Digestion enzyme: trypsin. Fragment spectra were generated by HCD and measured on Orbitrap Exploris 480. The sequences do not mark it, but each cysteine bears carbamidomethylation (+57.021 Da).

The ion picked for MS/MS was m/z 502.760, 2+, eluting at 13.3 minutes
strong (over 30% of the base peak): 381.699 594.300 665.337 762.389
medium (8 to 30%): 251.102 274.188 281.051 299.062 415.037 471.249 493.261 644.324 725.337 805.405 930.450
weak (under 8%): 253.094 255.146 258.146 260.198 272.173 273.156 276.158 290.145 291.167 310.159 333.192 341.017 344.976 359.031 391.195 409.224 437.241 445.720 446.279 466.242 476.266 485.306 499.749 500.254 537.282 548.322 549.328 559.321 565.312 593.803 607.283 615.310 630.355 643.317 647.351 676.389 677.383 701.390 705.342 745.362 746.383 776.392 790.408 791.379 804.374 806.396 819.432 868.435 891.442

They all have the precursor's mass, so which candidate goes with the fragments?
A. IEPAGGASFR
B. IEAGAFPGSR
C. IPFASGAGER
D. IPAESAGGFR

IEPAGGASFR, candidate A. A count of matched b and y ions gives 6 for A, 3 for B, 1 for C and 2 for D.

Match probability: 99%
Annotation: 381.699 = y8++, 762.389 = y8, 594.300 = y6, 665.337 = y7, 745.362 = y8-NH3, 409.224 = y3, 537.282 = y5